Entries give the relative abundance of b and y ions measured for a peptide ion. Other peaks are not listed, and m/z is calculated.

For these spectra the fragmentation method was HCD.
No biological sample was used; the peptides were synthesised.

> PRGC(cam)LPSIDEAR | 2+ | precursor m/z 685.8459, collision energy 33
* 175.12 (410) y1
* 246.16 (1000) y2
* 254.16 (260) b2
* 311.18 (30) b3
* 375.20 (860) y3
* 384.69 (20) b7^2+
* 471.21 (50) b4
* 490.23 (40) y4
* 498.75 (90) b9^2+
* 563.27 (80) b10^2+
* 584.30 (180) b5
* 598.79 (20) b11^2+
* 603.31 (20) y5
* 637.32 (130) y11^2+
* 690.34 (40) y6
* 768.38 (60) b7
* 787.39 (510) y7
* 881.47 (70) b8
* 900.48 (110) y8
* 996.49 (860) b9
* 1060.51 (80) y9
* 1117.53 (550) y10
* 1125.54 (540) b10
* 1196.57 (150) b11

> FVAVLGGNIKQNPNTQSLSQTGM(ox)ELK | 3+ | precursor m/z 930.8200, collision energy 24
* 247.14 (500) b2
* 318.18 (1000) b3
* 417.25 (750) b4
* 530.33 (250) b5
* 775.38 (250) y14^2+
* 909.43 (750) y8
* 1022.52 (250) y9
* 1099.58 (250) b21^2+
* 1109.55 (500) y10
* 1131.06 (1000) y21^2+
* 1187.61 (750) y22^2+
* 1237.61 (500) y11
* 1241.70 (250) b12

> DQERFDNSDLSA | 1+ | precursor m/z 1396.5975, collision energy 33
* 244.09 (150) b2
* 373.14 (70) b3
* 529.24 (180) b4
* 676.30 (230) b5
* 791.33 (970) b6
* 905.37 (70) b7
* 992.41 (180) b8
* 1024.47 (180) y9
* 1107.43 (1000) b9
* 1153.51 (30) y10
* 1220.52 (40) b10
* 1281.57 (490) y11
* 1307.55 (40) b11

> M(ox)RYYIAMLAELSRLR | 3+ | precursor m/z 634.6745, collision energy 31
* 175.12 (1000) y1
* 322.71 (800) y5^2+
* 407.70 (200) b6^2+
* 473.22 (200) b7^2+
* 529.76 (200) b8^2+
* 580.33 (400) y10^2+
* 636.88 (400) y11^2+
* 718.41 (400) y12^2+
* 799.94 (800) y13^2+
* 807.91 (200) b13^2+
* 814.39 (400) b6
* 864.45 (200) b14^2+
* 945.43 (400) b7

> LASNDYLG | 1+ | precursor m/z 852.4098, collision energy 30
* 185.13 (570) b2
* 189.12 (110) y2
* 272.16 (300) b3
* 352.19 (60) y3
* 386.20 (150) b4
* 501.23 (1000) b5
* 664.29 (610) b6
* 777.38 (110) b7

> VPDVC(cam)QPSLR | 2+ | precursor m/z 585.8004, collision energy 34
* 175.12 (110) y1
* 197.13 (70) b2
* 288.20 (20) y2
* 312.16 (370) b3
* 375.24 (40) y3
* 380.69 (40) y6^2+
* 411.22 (50) b4
* 430.23 (20) y7^2+
* 472.29 (620) y4
* 536.27 (1000) y9^2+
* 571.25 (10) b5
* 600.35 (260) y5
* 699.31 (10) b6
* 760.38 (790) y6
* 859.45 (530) y7
* 974.47 (830) y8
* 1071.53 (240) y9

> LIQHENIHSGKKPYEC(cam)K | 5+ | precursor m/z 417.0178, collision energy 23
* 147.11 (53) y1
* 227.18 (105) b2
* 246.65 (53) b4^2+
* 307.14 (105) y2
* 329.18 (26) b8^3+
* 348.65 (184) y5^2+
* 366.19 (132) y9^3+
* 411.87 (132) y10^3+
* 412.70 (105) y6^2+
* 436.19 (26) y3
* 487.58 (53) y12^3+
* 505.26 (79) y8^2+
* 530.60 (211) y13^3+
* 548.78 (316) y9^2+
* 576.28 (1000) y14^3+
* 599.25 (53) y4
* 617.31 (79) y10^2+
* 618.97 (26) y15^3+
* 696.30 (105) y5
* 735.38 (26) b6

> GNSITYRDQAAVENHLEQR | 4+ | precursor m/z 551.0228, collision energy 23
* 172.07 (80) b2
* 259.10 (50) b3
* 303.18 (10) y2
* 309.15 (20) y7^3+
* 372.19 (10) b4
* 398.71 (20) y6^2+
* 512.76 (20) y8^2+
* 522.60 (40) y13^3+
* 548.28 (60) y9^2+
* 576.95 (160) y14^3+
* 583.80 (50) y10^2+
* 610.63 (1000) y15^3+
* 648.33 (290) y16^3+
* 677.34 (500) y17^3+
* 703.34 (20) b13^2+
* 705.34 (10) y12^2+

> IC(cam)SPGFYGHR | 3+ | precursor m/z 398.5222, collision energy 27
* 156.59 (30) y2^2+
* 175.12 (190) y1
* 266.63 (130) y4^2+
* 274.12 (180) b2
* 312.18 (80) y2
* 340.17 (50) y5^2+
* 361.15 (50) b3
* 368.68 (70) y6^2+
* 369.20 (630) y3
* 417.21 (1000) y7^2+
* 460.72 (290) y8^2+
* 515.23 (140) b5
* 532.26 (640) y4
* 540.74 (110) y9^2+
* 662.30 (70) b6
* 679.33 (190) y5
* 736.35 (430) y6
* 833.41 (580) y7
* 920.44 (30) y8